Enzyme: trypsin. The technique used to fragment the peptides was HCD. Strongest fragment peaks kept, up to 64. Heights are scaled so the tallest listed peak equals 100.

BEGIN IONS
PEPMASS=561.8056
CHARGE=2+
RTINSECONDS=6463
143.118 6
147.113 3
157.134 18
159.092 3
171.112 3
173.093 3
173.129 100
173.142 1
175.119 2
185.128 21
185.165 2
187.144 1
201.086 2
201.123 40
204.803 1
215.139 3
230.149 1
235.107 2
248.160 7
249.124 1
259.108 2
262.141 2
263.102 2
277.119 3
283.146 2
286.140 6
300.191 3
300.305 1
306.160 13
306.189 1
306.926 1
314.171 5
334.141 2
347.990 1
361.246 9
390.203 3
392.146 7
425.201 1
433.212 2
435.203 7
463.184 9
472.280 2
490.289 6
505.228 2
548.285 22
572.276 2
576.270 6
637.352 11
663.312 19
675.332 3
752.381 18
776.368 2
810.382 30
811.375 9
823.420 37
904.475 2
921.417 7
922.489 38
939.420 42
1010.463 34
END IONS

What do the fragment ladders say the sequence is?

The neutral mass is 1121.597 Da for the 2+ precursor at m/z 561.8056.

y series, C-terminal end first, starting from the mass of water plus a proton (19.018):
y1 147.113: +128.095 = K
y2 248.160: +101.047 = T
y3 361.246: +113.086 = L/I
y4 490.289: +129.043 = E
y5 637.352: +147.063 = F
y6 752.381: +115.029 = D
y7 823.420: +71.039 = A
y8 922.489: +99.069 = V
MH+ - last y ion: 200.11 = a gap that could be L/I + S, or T + V

The b series goes from the N-terminus, and its starting value is a proton (1.007):
b2 201.123: +200.116 = a gap that could be L/I + S, or T + V
b3 300.191: +99.068 = V

Partial sequence: [200.116 Da]VADFELTK. Mass does not tell L from I, so L stands for either.

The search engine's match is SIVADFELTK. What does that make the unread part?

SI weighs 200.116, for the gap of 200.116.
Peptide mass: 1121.597 Da (calculated).

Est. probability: 0.99
Fragment ions: 173.129 -> a2, 201.123 -> b2, 922.489 -> y8, 823.420 -> y7, 752.381 -> y6, 637.352 -> y5, 361.246 -> y3, 463.184 -> int ADFE, 392.146 -> int DFE, 248.160 -> y2, 286.140 -> int VAD, 490.289 -> y4, 143.118 -> int VA-28, 277.119 -> int FE, 171.112 -> int VA, 147.113 -> y1, 300.191 -> b3, 215.139 -> int LT, 390.203 -> int FEL, 904.475 -> y8-18, 505.228 -> int DFEL, 334.141 -> int ADF, 472.280 -> y4-18, 235.107 -> int DF-28, 259.108 -> int FE-18, 263.102 -> int DF, 230.149 -> y2-18, 249.124 -> int FE-28, 187.144 -> int LT-28